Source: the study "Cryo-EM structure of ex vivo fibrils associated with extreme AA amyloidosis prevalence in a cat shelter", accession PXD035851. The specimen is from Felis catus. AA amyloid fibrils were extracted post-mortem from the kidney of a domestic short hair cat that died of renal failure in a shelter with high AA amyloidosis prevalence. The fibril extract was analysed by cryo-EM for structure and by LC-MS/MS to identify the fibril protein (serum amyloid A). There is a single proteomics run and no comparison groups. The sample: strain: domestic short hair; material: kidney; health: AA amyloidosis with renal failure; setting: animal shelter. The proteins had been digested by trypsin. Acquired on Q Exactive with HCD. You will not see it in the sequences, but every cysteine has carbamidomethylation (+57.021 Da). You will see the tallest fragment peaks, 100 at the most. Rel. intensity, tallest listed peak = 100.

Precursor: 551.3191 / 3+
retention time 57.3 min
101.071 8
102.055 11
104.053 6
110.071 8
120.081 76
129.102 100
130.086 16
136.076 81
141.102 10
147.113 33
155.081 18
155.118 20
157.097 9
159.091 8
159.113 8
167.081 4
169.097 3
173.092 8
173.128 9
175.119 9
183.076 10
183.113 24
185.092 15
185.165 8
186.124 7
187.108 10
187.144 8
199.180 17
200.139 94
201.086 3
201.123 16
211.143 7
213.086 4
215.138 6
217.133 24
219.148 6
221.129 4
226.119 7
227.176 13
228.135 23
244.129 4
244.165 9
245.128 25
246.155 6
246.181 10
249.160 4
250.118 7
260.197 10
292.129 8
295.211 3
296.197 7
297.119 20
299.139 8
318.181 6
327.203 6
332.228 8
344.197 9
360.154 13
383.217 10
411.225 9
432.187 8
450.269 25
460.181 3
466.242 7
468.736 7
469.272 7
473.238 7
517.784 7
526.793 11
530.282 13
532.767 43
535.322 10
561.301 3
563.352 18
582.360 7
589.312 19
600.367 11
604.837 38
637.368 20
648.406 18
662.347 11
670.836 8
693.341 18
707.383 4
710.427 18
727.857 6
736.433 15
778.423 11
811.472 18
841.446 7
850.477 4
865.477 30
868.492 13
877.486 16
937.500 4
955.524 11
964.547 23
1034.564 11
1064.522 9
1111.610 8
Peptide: AKLSLSPSGTFLGFVK
Probability: 99%
Molecular formula: C78H126N18O21
Precursor error: +0.6 ppm
Explained intensity: 36%
Measured neutral mass: 1650.935 Da
Residues the ladder does not order: A1-K2, L3-S6, G13-F14
Peak labels: 120.081 [immonium F], 129.102 [y1-H2O], 130.086 [y1-NH3], 147.113 [y1], 183.113 [b2-NH3], 200.139 [b2], 246.181 [y2], 295.211 [b3-H2O], 296.197 [b3-NH3], 318.181 [int FLG], 450.269 [y4], 517.784 [y10-H2O^2], 526.793 [y10^2], 561.301 [y11-H2O^2], 563.352 [y5], 582.360 [b6-H2O], 600.367 [b6], 710.427 [y6], 811.472 [y7], 850.477 [y8-H2O], 868.492 [y8], 955.524 [y9], 1034.564 [y10-H2O]